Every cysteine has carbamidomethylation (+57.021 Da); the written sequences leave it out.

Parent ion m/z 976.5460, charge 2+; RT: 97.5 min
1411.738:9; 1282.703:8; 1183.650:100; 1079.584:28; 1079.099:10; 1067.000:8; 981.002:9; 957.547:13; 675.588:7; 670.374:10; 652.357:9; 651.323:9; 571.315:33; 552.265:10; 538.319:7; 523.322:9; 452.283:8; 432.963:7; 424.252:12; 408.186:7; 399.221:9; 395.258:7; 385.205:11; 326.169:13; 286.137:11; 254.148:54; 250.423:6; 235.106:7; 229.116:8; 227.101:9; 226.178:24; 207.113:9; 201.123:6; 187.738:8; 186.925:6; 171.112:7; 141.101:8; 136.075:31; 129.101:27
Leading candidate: ATVLGVEVPEPVEVLSSVK
How sure: tentative
Neutral mass: 1951.077 Da
Peak labels: y1-H2O at 129.101; b3-H2O at 254.148; int(GVE) at 286.137; int(EVP) at 326.169; int(LGVE) at 399.221; b5-H2O at 424.252; b6-H2O at 523.322; int(PEPVE) at 552.265; b7-H2O at 652.357; b7 at 670.374; y9 at 957.547; y11 at 1183.650; y12 at 1282.703

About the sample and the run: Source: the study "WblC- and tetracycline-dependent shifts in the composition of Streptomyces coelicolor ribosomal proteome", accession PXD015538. Species: Streptomyces coelicolor A3(2). Conditions of this sample: strain: A3(2); material: 70S ribosome fraction; genotype: wild type; treatment: untreated. Proteolysis: trypsin. Measured on Q Exactive (HCD).